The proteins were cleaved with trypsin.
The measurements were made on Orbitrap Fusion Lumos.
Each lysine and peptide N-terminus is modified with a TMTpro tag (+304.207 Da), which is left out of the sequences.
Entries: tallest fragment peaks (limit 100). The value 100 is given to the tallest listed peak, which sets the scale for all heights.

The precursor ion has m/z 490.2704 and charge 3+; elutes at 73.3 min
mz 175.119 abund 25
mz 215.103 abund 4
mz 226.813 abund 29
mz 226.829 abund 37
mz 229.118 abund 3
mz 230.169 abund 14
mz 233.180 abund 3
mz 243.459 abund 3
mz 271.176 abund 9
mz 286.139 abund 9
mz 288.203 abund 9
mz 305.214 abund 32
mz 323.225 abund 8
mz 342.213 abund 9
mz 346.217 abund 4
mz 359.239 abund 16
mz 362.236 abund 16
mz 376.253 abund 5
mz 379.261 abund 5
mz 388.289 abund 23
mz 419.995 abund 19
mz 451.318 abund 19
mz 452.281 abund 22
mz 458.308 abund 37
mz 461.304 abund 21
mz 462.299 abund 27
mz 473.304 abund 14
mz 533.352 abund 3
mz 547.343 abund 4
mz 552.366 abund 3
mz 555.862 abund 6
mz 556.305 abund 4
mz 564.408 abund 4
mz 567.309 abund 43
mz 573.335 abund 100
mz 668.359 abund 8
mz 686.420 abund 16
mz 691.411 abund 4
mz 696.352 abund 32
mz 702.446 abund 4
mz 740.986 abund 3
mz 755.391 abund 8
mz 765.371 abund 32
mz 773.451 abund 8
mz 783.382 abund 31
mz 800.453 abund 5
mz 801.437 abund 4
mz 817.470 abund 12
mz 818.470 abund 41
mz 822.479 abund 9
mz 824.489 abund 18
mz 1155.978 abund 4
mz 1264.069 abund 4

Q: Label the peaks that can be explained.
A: y1 at 175.119, int DV at 215.103, int ID at 229.118, y2-NH3 at 271.176, int DVA at 286.139, y2 at 288.203, cleaved tag at 305.214, y3-NH3 at 342.213, y3 at 359.239, b1 at 452.281, y4 at 458.308, y5-NH3 at 556.305, b2 at 567.309, y5 at 573.335, a3 at 668.359, y6 at 686.420, b3 at 696.352, a4 at 755.391, b4-H2O at 765.371, y7 at 773.451, b4 at 783.382

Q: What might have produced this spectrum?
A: FDESIDVALR 99%

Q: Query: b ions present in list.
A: b1, b2, b3 and b4.